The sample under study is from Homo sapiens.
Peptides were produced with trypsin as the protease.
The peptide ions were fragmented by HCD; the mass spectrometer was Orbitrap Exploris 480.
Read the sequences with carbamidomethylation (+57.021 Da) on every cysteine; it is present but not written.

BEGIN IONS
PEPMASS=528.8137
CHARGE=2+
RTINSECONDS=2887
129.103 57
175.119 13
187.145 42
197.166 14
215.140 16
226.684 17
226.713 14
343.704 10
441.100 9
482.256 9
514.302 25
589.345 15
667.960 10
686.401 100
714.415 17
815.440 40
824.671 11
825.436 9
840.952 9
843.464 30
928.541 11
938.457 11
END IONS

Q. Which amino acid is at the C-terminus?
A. R (arginine).

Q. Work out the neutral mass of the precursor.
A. Result 1055.613 Da; calc: (m/z − 1.00728) × 2.

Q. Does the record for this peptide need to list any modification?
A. The answer is no.

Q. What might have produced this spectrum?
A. KIEPPGLFR
Reliability: confident

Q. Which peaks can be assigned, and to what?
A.
175.119 → y1
589.345 → y5
686.401 → y6
343.704 → y6^2+
815.440 → y7